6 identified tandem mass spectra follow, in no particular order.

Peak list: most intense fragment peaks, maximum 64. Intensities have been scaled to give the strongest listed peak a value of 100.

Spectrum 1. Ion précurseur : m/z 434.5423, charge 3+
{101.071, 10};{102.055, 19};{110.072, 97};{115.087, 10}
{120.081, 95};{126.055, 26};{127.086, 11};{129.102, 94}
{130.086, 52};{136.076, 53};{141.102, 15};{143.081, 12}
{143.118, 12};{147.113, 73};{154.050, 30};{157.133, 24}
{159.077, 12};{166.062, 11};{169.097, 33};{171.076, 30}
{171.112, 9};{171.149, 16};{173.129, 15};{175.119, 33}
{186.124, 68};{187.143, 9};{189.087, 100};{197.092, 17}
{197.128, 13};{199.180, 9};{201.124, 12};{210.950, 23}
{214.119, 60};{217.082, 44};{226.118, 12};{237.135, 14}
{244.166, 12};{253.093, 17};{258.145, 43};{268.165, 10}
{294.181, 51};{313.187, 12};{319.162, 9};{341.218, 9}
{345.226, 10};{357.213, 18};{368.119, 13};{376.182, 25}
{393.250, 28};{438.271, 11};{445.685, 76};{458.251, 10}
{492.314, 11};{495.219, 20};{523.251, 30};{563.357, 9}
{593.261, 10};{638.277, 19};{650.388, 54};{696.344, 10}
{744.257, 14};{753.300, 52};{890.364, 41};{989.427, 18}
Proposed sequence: VNVVHDDFGGDK
Certainty: secure
Alternatives: n/a
Calculated monoisotopic mass: 1300.6048 Da
Mass error: +0.2 ppm
Source protein: LD21545p (cg12129, Q7JW66)
Residues: 21-32
Assigned peaks: Imm-H at 110.072, Imm-F at 120.081, y1-H2O at 129.102, y8++ at 445.685, y1 at 147.113, a2 at 186.124, b2 at 214.119, y7 at 753.300, y1-NH3 at 130.086, y8 at 890.364, y5 at 523.251, y4 at 376.182, y9++ at 495.219, y6 at 638.277, y9 at 989.427, internal HD at 253.093, b2-NH3 at 197.092, internal VH at 237.135, internal HDD at 368.119, b3 at 313.187, y11-NH3++ at 593.261, y3 at 319.162

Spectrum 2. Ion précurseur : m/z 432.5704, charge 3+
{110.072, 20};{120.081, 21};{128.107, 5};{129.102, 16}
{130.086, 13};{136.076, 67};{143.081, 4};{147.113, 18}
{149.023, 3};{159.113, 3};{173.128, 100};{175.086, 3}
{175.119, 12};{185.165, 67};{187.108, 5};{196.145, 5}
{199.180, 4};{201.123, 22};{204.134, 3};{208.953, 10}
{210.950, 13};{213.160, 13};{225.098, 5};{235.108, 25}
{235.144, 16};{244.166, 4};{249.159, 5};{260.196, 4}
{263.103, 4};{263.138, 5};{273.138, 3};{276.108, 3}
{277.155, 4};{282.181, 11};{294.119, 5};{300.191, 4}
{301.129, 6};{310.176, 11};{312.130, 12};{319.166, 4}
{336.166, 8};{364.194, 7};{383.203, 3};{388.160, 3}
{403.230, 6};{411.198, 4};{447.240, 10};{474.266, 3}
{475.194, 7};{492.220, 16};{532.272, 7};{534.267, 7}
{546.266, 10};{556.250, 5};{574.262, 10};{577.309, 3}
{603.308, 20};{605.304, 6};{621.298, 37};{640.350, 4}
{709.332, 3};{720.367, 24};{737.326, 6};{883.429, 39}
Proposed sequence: LVSIYVSSHYK
Certainty: secure
Alternatives: n/a
Calculated monoisotopic mass: 1294.6921 Da
Mass error: -2.1 ppm
Source protein: RNA cytidine acetyltransferase (l(1)G0020, Q9W3C1)
Residues: 502-512
Assigned peaks: internal SI-CO at 173.128, a2 at 185.165, Imm-Y at 136.076, y7 at 883.429, y5 at 621.298, y6 at 720.367, internal SI at 201.123, Imm-H at 110.072, y1 at 147.113, internal YV-CO at 235.144, y1-H2O at 129.102, b2 at 213.160, y1-NH3 at 130.086, internal SSH at 312.130, b3-H2O at 282.181, y2 at 310.176, internal SSHY at 475.194, y4 at 534.267, internal HY at 301.129, internal VS at 187.108, internal IY-CO at 249.159, internal YV at 263.138, internal SH at 225.098, internal SSH-H2O at 294.119, internal VSSH at 411.198, b3 at 300.191, internal IY at 277.155, internal SHY at 388.160, internal VS-CO at 159.113

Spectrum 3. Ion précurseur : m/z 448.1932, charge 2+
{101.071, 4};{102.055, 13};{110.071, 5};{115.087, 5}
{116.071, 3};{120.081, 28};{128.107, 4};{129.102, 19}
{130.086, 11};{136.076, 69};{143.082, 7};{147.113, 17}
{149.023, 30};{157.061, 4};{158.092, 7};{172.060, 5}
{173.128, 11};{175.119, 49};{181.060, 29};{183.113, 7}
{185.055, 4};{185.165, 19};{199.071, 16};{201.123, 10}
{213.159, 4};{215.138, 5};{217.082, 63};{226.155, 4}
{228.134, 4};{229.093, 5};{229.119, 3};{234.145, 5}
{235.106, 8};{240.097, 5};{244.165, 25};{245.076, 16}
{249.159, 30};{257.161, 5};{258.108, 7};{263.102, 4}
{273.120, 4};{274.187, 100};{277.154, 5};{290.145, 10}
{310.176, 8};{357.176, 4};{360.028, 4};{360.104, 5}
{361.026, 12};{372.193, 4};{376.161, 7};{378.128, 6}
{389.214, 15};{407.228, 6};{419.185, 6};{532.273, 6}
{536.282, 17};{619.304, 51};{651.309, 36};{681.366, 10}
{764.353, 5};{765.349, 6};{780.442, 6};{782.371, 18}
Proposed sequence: DEDFDVR
Certainty: secure
Alternatives: n/a
Calculated monoisotopic mass: 894.3719 Da
Mass error: -0.1 ppm
Assigned peaks: y2 at 274.187, a2 at 217.082, y1 at 175.119, y5 at 651.309, Imm-F at 120.081, y4 at 536.282, b2 at 245.076, y3 at 389.214, Imm-E at 102.055, y1-NH3 at 158.092, internal DFD at 378.128, y2-NH3 at 257.161, b3 at 360.104

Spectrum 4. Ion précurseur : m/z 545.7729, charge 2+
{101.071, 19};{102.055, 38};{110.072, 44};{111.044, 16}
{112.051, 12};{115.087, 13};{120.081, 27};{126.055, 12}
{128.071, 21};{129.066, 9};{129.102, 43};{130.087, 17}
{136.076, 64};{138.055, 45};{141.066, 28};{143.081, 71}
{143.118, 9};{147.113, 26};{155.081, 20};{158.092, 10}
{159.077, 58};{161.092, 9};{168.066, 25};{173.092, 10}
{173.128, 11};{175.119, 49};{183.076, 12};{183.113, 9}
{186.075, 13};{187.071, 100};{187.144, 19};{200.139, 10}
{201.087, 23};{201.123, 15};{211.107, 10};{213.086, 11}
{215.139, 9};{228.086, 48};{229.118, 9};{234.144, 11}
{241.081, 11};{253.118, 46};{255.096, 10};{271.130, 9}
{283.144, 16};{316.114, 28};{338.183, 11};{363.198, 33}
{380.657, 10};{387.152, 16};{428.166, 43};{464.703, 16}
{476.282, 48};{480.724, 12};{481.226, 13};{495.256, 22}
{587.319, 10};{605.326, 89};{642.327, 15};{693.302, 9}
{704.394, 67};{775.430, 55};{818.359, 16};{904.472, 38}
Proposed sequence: GEEAVEISTR
Certainty: secure
Alternatives: n/a
Calculated monoisotopic mass: 1089.5302 Da
Mass error: +0.9 ppm
Source protein: G patch domain-containing protein 4 (Dmel\CG15561, Q9V9Z8)
Residues: 82-91
Assigned peaks: b2 at 187.071, y5 at 605.326, y6 at 704.394, a2 at 159.077, y7 at 775.430, y1 at 175.119, y4 at 476.282, Imm-E at 102.055, y8 at 904.472, y3 at 363.198, b3 at 316.114, b4 at 387.152, y5-H2O at 587.319, y1-NH3 at 158.092

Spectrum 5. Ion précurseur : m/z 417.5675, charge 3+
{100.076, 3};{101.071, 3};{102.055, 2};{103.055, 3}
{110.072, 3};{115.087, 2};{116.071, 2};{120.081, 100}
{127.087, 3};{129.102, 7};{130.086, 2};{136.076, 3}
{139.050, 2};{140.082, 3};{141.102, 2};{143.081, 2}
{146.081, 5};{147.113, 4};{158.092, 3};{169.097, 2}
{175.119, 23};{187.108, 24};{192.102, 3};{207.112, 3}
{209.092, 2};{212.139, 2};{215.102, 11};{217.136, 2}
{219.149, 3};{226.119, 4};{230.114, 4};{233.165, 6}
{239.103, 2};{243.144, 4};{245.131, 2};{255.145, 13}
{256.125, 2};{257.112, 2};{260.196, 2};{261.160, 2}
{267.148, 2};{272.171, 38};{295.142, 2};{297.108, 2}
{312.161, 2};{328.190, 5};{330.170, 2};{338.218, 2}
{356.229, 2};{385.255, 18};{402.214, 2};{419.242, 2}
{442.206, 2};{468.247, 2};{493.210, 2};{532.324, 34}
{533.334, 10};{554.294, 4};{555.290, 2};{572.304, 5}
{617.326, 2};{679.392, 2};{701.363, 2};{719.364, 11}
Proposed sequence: NKLESFFIPR
Certainty: secure
Alternatives: n/a
Calculated monoisotopic mass: 1249.6819 Da
Mass error: -1.0 ppm
Source protein: Probable RNA-binding protein CG14230 (CG14230, Q9VWD4)
Residues: 510-519
Assigned peaks: Imm-F at 120.081, y2 at 272.171, y4 at 532.324, y1 at 175.119, y3 at 385.255, y2-NH3 at 255.145, b6 at 719.364, internal FI-CO at 233.165, b5 at 572.304, b5-H2O at 554.294, b2 at 243.144, b2-NH3 at 226.119, y1-NH3 at 158.092, internal FF at 295.142, b4-NH3 at 468.247, y5 at 679.392, Imm-E at 102.055, b3-H2O at 338.218, b3 at 356.229, internal FI at 261.160, internal FF-CO at 267.148, b6-H2O at 701.363

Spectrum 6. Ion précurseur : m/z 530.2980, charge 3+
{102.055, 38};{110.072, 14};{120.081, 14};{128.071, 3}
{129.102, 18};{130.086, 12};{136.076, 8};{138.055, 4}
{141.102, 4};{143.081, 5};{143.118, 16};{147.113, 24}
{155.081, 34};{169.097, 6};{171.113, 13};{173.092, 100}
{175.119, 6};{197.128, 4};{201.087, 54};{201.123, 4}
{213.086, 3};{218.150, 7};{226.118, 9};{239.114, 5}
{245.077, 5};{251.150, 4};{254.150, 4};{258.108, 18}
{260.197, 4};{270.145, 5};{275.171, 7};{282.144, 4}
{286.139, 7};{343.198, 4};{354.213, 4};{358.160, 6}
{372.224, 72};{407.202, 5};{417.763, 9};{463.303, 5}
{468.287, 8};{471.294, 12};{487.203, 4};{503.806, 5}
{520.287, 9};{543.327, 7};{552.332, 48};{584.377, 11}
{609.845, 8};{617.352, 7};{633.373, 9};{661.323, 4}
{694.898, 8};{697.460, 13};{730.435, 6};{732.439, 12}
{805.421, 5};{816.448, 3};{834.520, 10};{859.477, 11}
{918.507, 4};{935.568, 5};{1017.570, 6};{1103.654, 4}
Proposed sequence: AEGLDPATHLIVPGAK
Certainty: probable
Alternatives: n/a
Calculated monoisotopic mass: 1587.8621 Da
Mass error: +6.4 ppm
Source protein: RE24907p (Saf-B, Q8IGV1)
Residues: 93-108
Assigned peaks: a2 at 173.092, y4 at 372.224, b2 at 201.087, y11++ at 552.332, Imm-E at 102.055, internal PG at 155.081, y1 at 147.113, y1-H2O at 129.102, b3 at 258.108, internal GL-CO at 143.118, Imm-H at 110.072, y7 at 697.460, internal GL at 171.113, y1-NH3 at 130.086, y5 at 471.294, y6 at 584.377, y8 at 834.520, internal PGA at 226.118, y8++ at 417.763, internal PATHL at 520.287, internal PATHLI at 633.373, y9++ at 468.287, y14++ at 694.898, y12++ at 609.845, y2 at 218.150, internal GLD at 286.139, y3 at 275.171, y11-H2O++ at 543.327, internal PA at 169.097, internal PATH at 407.202, y10++ at 503.806, y9 at 935.568, internal PAT at 270.145, internal TH at 239.114, internal HLIV at 463.303, y11 at 1103.654, internal HL at 251.150, y2-NH3 at 201.123, internal VPG at 254.150, internal VP at 197.128, y4-H2O at 354.213, internal PA-CO at 141.102, internal DP at 213.086

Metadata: Species sampled: Drosophila melanogaster. The digestion used trypsin. Run on Q Exactive, fragmented with HCD.